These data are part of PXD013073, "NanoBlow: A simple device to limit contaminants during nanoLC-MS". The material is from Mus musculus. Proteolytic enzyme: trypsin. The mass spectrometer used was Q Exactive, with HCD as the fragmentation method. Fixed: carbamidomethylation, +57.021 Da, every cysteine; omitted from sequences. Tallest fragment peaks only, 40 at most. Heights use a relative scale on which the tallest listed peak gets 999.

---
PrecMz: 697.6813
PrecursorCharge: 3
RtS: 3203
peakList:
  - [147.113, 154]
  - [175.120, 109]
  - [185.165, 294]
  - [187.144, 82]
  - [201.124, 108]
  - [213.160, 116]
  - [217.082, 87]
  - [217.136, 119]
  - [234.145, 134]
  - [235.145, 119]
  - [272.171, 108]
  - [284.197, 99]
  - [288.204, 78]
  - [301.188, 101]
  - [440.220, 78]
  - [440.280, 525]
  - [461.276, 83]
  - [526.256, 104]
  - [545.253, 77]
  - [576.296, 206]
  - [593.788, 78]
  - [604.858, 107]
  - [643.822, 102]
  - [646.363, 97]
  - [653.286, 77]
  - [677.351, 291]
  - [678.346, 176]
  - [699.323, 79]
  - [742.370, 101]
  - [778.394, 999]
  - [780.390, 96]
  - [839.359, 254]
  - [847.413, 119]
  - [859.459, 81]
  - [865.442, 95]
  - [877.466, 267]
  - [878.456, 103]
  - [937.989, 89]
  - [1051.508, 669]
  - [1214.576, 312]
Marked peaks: 147.113 (y1); 234.145 (y2); 461.276 (y4); 576.296 (y5); 677.351 (y6); 778.394 (y7); 877.466 (y8); 213.160 (b2); 284.197 (b3); 865.442 (b8); 1051.508 (b10); 526.256 (b10^2); 1214.576 (b11); 859.459 (y8-H2O); 839.359 (y15-NH3^2); 185.165 (a2); 201.124 (internal VT); 217.082 (internal SE)
ID: LVAIHDSEADYVTTDNLSK - firm
Modified residues: none; Chemical formula: C90H143N23O34; Precursor error: +2.5 ppm; Protein: Reticulon-4 (Rtn4, Q99P72); Organism: Mus musculus; Measured neutral mass: 2090.022 Da; Residues whose order the peaks leave open: L1-V2, I4-E8, A9-D10, N16-L17